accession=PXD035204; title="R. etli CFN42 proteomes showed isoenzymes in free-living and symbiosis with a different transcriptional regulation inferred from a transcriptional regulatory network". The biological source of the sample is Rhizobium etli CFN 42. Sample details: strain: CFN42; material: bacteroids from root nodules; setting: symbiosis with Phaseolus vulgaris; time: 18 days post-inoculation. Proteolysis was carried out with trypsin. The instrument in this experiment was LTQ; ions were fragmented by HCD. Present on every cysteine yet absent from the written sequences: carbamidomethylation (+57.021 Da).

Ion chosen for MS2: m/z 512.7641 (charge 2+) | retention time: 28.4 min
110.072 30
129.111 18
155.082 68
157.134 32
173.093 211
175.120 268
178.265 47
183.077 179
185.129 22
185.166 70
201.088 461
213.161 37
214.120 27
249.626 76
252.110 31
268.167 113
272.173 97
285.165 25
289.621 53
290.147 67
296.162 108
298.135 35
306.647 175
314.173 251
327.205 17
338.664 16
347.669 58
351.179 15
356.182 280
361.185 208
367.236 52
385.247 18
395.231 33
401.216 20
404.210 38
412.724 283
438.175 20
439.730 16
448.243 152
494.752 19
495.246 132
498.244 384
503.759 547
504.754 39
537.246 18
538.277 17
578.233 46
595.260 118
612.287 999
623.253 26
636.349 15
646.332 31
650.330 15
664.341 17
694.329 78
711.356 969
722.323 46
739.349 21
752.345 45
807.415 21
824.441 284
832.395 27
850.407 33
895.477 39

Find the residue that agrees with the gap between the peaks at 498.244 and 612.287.
Peak-to-peak difference 114.043; matches asparagine (N), residue mass 114.043.

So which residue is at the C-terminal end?
Arginine, i.e. R.

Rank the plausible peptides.
EAIVNHADR (prob. 99%)

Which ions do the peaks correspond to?
  110.072 imm H
  157.134 int. AI-CO
  173.093 a2
  175.120 y1
  183.077 b2-H2O
  185.129 int. AI
  185.166 int. IV-CO
  201.088 b2
  213.161 int. IV
  214.120 int. VN
  249.626 y4++
  252.110 int. NH
  290.147 y2
  296.162 b3-H2O
  298.135 y5-NH3++
  306.647 y5++
  314.173 b3
  327.205 int. IVN
  347.669 y6-NH3++
  351.179 int. VNH
  356.182 y6++
  361.185 y3
  395.231 b4-H2O
  404.210 y7-NH3++
  412.724 y7++
  438.175 int. NHAD
  439.730 y8-NH3++
  448.243 y8++
  498.244 y4
  503.759 prec-H2O++
  595.260 y5-NH3
  612.287 y5
  636.349 a6
  646.332 b6-H2O
  664.341 b6
  694.329 y6-NH3
  711.356 y6
  807.415 y7-NH3
  824.441 y7
  832.395 b8-H2O
  850.407 b8
  895.477 y8

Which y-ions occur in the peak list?
y1, y2, y3, y4, y5, y6, y7 and y8.